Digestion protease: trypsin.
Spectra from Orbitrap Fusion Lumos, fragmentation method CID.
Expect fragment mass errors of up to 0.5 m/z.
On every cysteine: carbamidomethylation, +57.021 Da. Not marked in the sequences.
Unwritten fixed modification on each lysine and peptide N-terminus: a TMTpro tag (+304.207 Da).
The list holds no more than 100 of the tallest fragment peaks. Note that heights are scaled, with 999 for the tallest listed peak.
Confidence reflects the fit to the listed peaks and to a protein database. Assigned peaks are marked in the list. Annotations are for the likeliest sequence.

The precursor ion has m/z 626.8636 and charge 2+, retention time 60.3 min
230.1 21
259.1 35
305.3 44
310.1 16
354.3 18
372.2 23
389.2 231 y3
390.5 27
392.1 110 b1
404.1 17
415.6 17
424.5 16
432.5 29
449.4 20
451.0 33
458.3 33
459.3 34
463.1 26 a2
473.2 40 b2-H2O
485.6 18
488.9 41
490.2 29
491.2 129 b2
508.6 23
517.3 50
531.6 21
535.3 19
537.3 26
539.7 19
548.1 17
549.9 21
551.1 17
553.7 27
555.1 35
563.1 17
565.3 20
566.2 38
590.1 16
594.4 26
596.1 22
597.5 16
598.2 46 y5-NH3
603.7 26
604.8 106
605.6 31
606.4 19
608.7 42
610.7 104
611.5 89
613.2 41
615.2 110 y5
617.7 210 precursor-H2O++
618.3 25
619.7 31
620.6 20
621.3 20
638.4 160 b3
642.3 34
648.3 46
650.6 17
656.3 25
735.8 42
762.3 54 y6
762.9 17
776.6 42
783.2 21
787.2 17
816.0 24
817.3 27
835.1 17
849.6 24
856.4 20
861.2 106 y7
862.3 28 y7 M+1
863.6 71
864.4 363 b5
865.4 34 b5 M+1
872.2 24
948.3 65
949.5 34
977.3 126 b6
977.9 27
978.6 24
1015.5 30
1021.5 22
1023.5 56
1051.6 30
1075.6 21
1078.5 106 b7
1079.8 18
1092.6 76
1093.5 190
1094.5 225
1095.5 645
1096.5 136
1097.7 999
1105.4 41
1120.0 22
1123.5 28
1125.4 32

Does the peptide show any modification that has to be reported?
No modification to report.

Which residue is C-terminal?
That is arginine (R).

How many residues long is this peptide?
A total of 8 residues.

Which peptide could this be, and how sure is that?
SVFPELTR
Chance of being right: 0.99

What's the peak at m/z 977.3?
Peak m/z 977.3 -> b6: the first 6 residues (SVFPEL), charge 1+.

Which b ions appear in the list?
b1, b2, b3, b5, b6 and b7.

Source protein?
Titin (TTN, Q8WZ42), residues 33410 to 33417.